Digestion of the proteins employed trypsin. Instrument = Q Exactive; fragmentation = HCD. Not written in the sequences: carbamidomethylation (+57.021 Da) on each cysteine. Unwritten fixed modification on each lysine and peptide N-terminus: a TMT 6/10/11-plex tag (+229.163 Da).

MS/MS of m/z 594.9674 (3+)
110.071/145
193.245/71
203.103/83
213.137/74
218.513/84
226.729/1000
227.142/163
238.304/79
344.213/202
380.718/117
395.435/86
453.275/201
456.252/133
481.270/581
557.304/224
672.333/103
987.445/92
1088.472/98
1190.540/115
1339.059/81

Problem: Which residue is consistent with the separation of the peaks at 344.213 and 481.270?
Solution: They sit 137.057 apart, and that matches histidine (H) (residue mass 137.059).

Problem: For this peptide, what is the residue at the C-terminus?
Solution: It is serine (S).

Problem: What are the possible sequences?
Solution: NHITTEWDTPRPS, 0.99

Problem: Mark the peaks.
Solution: 110.071: Imm-H, 203.103: y2, 344.213: b1, 453.275: a2, 456.252: y4, 481.270: b2, 557.304: y5, 672.333: y6, 987.445: y8, 1088.472: y9

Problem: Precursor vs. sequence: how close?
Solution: Error in ppm: -5.4 (calculated m/z 594.9706).

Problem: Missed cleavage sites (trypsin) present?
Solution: Missed sites: 0.

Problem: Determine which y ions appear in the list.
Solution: y2, y4, y5, y6, y8 and y9.

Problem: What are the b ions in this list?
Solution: b1 and b2.